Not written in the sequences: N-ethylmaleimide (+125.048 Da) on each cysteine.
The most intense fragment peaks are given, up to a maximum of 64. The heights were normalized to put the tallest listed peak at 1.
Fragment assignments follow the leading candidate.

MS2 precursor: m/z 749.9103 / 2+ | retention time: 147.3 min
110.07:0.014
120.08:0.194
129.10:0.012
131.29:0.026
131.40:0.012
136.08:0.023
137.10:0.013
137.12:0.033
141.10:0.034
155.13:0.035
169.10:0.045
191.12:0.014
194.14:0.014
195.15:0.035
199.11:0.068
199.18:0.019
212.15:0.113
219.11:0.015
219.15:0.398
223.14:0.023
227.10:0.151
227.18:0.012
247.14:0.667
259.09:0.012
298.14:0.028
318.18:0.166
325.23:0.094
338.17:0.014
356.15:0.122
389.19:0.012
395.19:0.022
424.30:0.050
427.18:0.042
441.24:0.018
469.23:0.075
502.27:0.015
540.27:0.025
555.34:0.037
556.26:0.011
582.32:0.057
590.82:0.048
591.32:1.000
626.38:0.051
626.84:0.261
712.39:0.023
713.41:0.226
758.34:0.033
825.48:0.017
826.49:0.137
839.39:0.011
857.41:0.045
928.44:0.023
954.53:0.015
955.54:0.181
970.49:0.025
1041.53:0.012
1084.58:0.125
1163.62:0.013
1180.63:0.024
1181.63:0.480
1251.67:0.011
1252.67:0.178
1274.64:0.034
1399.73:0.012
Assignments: 591.32 -> y11++; 247.14 -> b2; 1181.63 -> y11; 219.15 -> a2; 626.84 -> y12++; 713.41 -> y7; 120.08 -> imm F; 955.54 -> y9; 1252.67 -> y12; 318.18 -> b3; 227.10 -> internal PE; 826.49 -> y8; 1084.58 -> y10; 356.15 -> internal PEE; 212.15 -> y2; 325.23 -> y3; 469.23 -> internal PEEI; 199.11 -> internal PE-CO; 582.32 -> y11-H2O++; 626.38 -> y6; 424.30 -> y4; 169.10 -> internal AP; 427.18 -> internal APEE; 555.34 -> y5; 155.13 -> y1; 141.10 -> internal AP-CO; 137.12 -> y1-H2O; 298.14 -> internal APE; 219.11 -> internal FA; 191.12 -> internal FA-CO; 194.14 -> y2-H2O; 1163.62 -> y11-H2O; 389.19 -> internal SAMV; 1399.73 -> y13; 259.09 -> internal EE; 556.26 -> internal PEEIS
Candidate peptides:
1) VFAPEEISAMVLGK(+8) (99%)
Formula: C62[13C]6H111N13[15N]2O20S
Precursor error: +4.5 ppm
Backbone bonds with an ion: 13 of 13
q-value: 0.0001
Source protein: Endoplasmic reticulum chaperone BiP (Hsc70-3, P29844)
Position in protein: 139-152
Species: Drosophila melanogaster
Precursor neutral mass: 1497.806 Da
Order taken from the database: none

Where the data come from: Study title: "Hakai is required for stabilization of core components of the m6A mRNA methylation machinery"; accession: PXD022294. The sample analysed here came from Drosophila melanogaster. Sample details: strain: S2R+; material: cells; silac mix: Hakai knockdown (heavy) vs lacZ control knockdown (light), forward. Peptides were produced with trypsin as the protease. Spectra from Q Exactive Plus, fragmentation method HCD.